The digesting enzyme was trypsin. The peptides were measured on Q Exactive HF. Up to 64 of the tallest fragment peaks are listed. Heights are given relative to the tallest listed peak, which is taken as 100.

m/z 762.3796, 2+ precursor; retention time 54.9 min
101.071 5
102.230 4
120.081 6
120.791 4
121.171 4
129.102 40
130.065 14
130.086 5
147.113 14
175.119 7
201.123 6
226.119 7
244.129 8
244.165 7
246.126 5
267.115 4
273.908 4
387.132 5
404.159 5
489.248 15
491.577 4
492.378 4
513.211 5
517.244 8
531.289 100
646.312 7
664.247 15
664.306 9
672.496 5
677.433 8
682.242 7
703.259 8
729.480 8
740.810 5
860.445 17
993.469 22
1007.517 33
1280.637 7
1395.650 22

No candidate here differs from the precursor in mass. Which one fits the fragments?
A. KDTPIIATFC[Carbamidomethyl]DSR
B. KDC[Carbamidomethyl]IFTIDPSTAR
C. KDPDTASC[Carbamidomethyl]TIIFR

Candidate B. Matches among the b and y ions: 4 for A, 12 for B and 4 for C.

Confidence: very strong, 99%
Assignments: imm F at 120.081, y(1)+ at 175.119, b(2)-H2O+ at 226.119, b(2)+ at 244.129, b(3)-NH3+ at 387.132, b(3)+ at 404.159, a(4)+ at 489.248, b(4)+ at 517.244, y(5)+ at 531.289, y(6)+ at 646.312, b(5)+ at 664.306, y(8)+ at 860.445, b(8)+ at 993.469, y(9)+ at 1007.517, y(11)+ at 1280.637, y(12)+ at 1395.650